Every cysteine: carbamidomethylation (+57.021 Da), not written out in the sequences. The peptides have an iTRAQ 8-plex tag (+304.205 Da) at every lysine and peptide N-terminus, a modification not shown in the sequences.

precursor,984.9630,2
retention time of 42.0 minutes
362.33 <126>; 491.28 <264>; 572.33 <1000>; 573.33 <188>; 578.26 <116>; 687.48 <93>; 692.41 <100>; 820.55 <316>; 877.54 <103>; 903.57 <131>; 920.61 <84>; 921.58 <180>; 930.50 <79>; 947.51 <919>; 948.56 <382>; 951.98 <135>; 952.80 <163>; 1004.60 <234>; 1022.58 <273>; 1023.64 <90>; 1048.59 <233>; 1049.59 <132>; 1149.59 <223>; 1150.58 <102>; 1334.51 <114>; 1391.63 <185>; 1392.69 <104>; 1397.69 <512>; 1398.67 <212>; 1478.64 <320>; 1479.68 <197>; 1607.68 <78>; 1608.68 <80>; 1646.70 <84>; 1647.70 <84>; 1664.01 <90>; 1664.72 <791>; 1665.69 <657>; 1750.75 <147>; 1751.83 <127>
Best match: GESGGQTTPYDFYSR (0.99)
Modifications: only the fixed ones
Chemical formula: C79[13C]7H125N22[15N]O30
Calculated monoisotopic mass: 1967.9168 Da
Error: -2.7 ppm
Backbone bonds with an ion: 9 of 14
Observed mass: 1967.911 Da
Order not fixed by the main ion series: P9-Y10, F12-R15
Peaks accounted for: 362.33 [b1]; 491.28 [b2]; 572.33 [y4]; 573.33 [y4 isotope]; 578.26 [b3]; 687.48 [y5]; 692.41 [b5]; 820.55 [b6]; 903.57 [b7-H2O]; 921.58 [b7]; 930.50 [y7-NH3]; 947.51 [y7]; 948.56 [y7 isotope]; 1004.60 [b8-H2O]; 1022.58 [b8]; 1023.64 [b8 isotope]; 1048.59 [y8]; 1049.59 [y8 isotope]; 1149.59 [y9]; 1150.58 [y9 isotope]; 1391.63 [y12]; 1392.69 [y12 isotope]; 1397.69 [b11]; 1398.67 [b11 isotope]; 1478.64 [y13]; 1479.68 [y13 isotope]; 1607.68 [y14]; 1608.68 [y14 isotope]

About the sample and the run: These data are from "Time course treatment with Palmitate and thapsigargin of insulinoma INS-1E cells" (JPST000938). Sample from Rattus rattus. Recorded for this sample: material: INS-1E insulinoma cells; strain: INS-1E. The proteins were cleaved with trypsin. Mass spectrometer: LTQ Orbitrap Velos. Fragmentation method: CID. MS2 resolution: low (0.5 m/z tolerance).